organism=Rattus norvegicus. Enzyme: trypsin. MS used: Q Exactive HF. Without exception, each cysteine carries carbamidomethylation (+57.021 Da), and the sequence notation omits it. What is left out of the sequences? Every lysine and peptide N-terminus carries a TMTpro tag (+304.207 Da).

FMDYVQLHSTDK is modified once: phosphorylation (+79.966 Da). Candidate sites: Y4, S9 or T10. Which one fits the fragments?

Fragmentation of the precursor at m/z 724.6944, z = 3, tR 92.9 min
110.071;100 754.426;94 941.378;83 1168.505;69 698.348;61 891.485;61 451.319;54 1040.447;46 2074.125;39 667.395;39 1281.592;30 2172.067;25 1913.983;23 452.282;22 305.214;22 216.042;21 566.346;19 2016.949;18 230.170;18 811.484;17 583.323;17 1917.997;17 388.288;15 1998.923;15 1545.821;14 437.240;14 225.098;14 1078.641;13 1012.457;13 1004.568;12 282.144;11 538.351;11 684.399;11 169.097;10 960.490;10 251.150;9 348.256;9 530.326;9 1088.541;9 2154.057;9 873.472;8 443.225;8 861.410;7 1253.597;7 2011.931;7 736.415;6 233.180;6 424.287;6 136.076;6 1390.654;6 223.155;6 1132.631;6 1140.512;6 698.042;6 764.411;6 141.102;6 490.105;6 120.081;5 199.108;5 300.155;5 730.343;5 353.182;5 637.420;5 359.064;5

FMDY[+79.9663]VQLHSTDK, with Y4 as the site. y4+ at 754.426, b4+ at 941.378 and b6+ at 1168.505: consistent with Y4, not with S9. What is seen for y4+ at 754.426, b4+ at 941.378 and b6+ at 1168.505 fits Y4 and does not fit T10.

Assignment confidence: 99%
Assigned peaks: 451.319 is y1+ | 566.346 is y2+ | 667.395 is y3+ | 754.426 is y4+ | 891.485 is y5+ | 1004.568 is y6+ | 1132.631 is y7+ | 452.282 is b1+ | 583.323 is b2+ | 698.348 is b3+ | 941.378 is b4+ | 1040.447 is b5+ | 1168.505 is b6+ | 1281.592 is b7+ | 736.415 is y4-H2O+ | 873.472 is y5-H2O+ | 437.240 is y5-H2O++ | 424.287 is a1+ | 1012.457 is a5+ | 1140.512 is a6+ | 1253.597 is a7+ | 2172.067 is parent+ | 223.155 is internal LH-CO | 225.098 is internal HS | 251.150 is internal LH | 359.064 is internal DY[+79.9663] | 490.105 is internal MDY[+79.9663] | 110.071 is H immonium | 120.081 is F immonium | 136.076 is Y immonium | 216.042 is Y(ph) immonium | 305.214 is cleaved tag